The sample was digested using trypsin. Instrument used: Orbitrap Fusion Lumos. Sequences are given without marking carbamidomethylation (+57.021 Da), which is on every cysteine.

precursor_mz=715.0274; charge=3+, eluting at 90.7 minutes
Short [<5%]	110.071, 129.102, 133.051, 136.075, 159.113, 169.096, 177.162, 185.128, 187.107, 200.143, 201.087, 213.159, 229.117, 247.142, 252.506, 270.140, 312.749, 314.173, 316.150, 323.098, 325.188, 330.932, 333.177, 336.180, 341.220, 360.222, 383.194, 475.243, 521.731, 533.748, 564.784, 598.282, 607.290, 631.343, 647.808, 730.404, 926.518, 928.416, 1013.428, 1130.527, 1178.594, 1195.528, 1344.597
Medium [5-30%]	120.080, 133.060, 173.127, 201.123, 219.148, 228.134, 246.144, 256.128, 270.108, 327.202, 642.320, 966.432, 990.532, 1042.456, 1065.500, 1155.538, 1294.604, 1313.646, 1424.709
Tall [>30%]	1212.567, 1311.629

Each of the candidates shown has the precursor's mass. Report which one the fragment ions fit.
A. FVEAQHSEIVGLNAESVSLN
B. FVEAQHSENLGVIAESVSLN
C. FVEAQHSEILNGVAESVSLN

Answer: B
Matched fragment ions of the b and y series: 6 for A, 11 for B and 6 for C.

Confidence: near certain, 99%
Peak labels:
b12: 1311.629
b11: 1212.567
y1: 133.060
b10: 1155.538
b13: 1424.709
b9: 1042.456
a2: 219.148
y2-H2O: 228.134
y2: 246.144
immonium F: 120.080
internal SL-CO: 173.127
b12-NH3: 1294.604
internal SL: 201.123
internal IA: 185.128
internal EA: 201.087
b12-NH3²⁺: 647.808
b2: 247.142
b11-NH3: 1195.528
b9²⁺: 521.731
b8: 928.416
y3-NH3: 316.150
internal VI: 213.159
internal SV: 187.107
y3: 333.177
y2-NH3: 229.117
immonium H: 110.071
internal GVIA: 341.220
internal SV-CO: 159.113
internal SV-H2O: 169.096